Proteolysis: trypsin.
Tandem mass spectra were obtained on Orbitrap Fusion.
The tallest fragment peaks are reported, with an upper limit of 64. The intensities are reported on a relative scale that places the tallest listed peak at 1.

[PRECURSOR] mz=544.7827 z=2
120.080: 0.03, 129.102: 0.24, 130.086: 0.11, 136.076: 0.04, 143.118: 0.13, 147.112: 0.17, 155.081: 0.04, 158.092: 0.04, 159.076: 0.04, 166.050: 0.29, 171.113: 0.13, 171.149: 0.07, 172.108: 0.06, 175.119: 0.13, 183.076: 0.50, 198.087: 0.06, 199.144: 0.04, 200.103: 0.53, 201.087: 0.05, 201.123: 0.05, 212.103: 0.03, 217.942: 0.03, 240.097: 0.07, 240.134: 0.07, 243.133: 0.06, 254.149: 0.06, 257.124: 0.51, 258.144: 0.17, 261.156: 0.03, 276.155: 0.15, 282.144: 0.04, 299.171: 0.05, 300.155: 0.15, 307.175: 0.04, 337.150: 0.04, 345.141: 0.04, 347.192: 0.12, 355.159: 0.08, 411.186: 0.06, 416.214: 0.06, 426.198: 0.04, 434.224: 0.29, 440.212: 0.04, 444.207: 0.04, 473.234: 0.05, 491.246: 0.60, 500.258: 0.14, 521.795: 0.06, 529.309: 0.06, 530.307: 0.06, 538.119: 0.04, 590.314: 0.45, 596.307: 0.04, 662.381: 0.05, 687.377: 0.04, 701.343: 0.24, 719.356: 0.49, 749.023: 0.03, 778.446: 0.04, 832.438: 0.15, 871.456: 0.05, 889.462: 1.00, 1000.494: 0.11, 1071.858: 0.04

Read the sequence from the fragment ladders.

The precursor is at m/z 544.7827, its charge is 2+, and its neutral mass is 1087.551 Da.

y series, reading in from the C-terminus, initial value water plus a proton (19.018):
y1 147.112: +128.094 = K
y2 276.155: +129.043 = E
y3 347.192: +71.037 = A
y4 434.224: +87.032 = S
y5 491.246: +57.022 = G
y6 590.314: +99.068 = V
y7 719.356: +129.042 = E
y8 832.438: +113.082 = L/I
y9 889.462: +57.024 = G
Difference between MH+ and the last y ion: 199.10 = a gap that could be A + Q

b series, N-terminal residue first, counted from a proton (1.007):
b2 200.103: +199.096 = a gap that could be A + Q
b3 257.124: +57.021 = G

That gives [199.096]GLEVGSAEK; these steps do not settle the rest. Read L as L or I.

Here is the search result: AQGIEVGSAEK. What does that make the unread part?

199.096 = AQ (calculated 199.096)
The peptide's calculated mass is 1087.551 Da.

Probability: 99%
Labelled peaks: y1-H2O = 129.102, y1-NH3 = 130.086, int GI-CO = 143.118, y1 = 147.112, int SA = 159.076, int GI = 171.113, a2 = 172.108, b2-NH3 = 183.076, b2 = 200.103, int AE = 201.087, b3-NH3 = 240.097, int IE = 243.133, b3 = 257.124, y2-H2O = 258.144, y2 = 276.155, int GIE-H2O = 282.144, int QGI = 299.171, int GIE = 300.155, int GSAE = 345.141, y3 = 347.192, y4-H2O = 416.214, y4 = 434.224, y5-H2O = 473.234, y5 = 491.246, y10-H2O++ = 500.258, y6 = 590.314, y7-H2O = 701.343, y7 = 719.356, y8 = 832.438, y9-H2O = 871.456, y9 = 889.462, y10-NH3 = 1000.494